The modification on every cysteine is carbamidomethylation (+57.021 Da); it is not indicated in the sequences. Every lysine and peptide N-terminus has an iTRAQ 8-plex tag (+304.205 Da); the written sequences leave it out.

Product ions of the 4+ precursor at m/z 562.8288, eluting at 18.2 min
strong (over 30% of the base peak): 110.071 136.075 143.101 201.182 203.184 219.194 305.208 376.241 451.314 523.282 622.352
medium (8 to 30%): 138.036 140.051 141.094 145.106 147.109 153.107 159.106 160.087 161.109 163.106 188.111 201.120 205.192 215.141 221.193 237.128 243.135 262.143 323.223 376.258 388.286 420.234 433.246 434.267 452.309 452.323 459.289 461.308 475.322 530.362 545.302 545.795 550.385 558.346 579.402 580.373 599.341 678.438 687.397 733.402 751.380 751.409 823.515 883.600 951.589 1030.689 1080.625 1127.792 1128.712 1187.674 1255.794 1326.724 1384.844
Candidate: AM(ox)VELEGAPFKK (very high)
Modified residues: oxidation on M2
Chemical formula: C81[13C]21H170N23[15N]3O27S
Calculated mass: 2247.3065 Da
Mass error: -9.1 ppm
Matched intensity: 24%
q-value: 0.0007
Observed mass: 2247.286 Da
Stretches of unproven order: A1-M2, G7-P9, F10-K11
Labelled peaks:
ion	m/z
y(1)	451.31
y(3)	1030.69
y(6)	1255.79
y(7)	1384.84
b(2)	523.28
b(3)	622.35
b(4)	751.41
b(2)-CH4SO	459.29
b(4)-CH4SO	687.40

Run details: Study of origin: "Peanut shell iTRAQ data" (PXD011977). Sample from Arachis hypogaea. Sample details: run type: fraction series; material: shell; extract: high-pH reversed-phase peptide fraction; itraq channels: mixed treatment conditions. Digest: trypsin. Instrument = TripleTOF 5600.